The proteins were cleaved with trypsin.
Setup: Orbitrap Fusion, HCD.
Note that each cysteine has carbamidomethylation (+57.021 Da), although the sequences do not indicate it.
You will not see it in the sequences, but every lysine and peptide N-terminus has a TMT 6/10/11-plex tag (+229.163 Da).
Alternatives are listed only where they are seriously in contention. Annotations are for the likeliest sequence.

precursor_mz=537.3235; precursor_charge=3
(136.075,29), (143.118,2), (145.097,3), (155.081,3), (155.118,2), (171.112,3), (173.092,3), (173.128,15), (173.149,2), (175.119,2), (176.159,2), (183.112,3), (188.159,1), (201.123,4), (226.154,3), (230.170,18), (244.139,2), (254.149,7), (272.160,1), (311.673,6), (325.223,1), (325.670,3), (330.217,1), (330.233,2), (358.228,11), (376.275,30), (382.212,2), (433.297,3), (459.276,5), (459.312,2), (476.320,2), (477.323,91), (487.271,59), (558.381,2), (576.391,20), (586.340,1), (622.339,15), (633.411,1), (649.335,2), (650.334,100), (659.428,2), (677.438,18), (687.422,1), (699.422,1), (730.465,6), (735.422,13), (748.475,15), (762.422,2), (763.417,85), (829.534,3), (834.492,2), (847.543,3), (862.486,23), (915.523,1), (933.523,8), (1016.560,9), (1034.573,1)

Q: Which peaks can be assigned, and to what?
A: 376.275 is y1 +K, 477.323 is y2 +T, 576.391 is y3 +V, 677.438 is y4 +T, 748.475 is y5 +A, 847.543 is y6 +V, 358.228 is b1 +Q, 487.271 is b2 +E, 650.334 is b3 +Y, 763.417 is b4 +I, 862.486 is b5 +V, 933.523 is b6 +A, 1034.573 is b7 +T, 459.312 is y2-H2O, 558.381 is y3-H2O, 659.428 is y4-H2O, 330.217 is y4-H2O 2+, 730.465 is y5-H2O, 829.534 is y6-H2O, 1016.560 is b7-H2O, 330.233 is a1, 459.276 is a2, 622.339 is a3, 735.422 is a4, 834.492 is a5, 143.118 is internal-VA-CO, 145.097 is internal-AT-CO, 155.081 is internal-AT-H2O, 171.112 is internal-VA, 173.092 is internal-AT, 173.128 is internal-TV-CO, 183.112 is internal-TV-H2O, 201.123 is internal-TV, 254.149 is internal-VAT-H2O, 272.160 is internal-VAT, 136.075 is Imm-Y, 230.170 is tag ion

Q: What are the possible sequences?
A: QEYIVATVTK
Assignment confidence: 99%

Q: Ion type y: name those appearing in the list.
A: y1, y2, y3, y4, y5 and y6.

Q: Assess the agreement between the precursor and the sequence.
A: The expected m/z is 537.3237, making the error -0.4 ppm.

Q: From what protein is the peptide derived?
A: 39 kDa FK506-binding nuclear protein (Fkbp39, P54397), residues 45 to 54.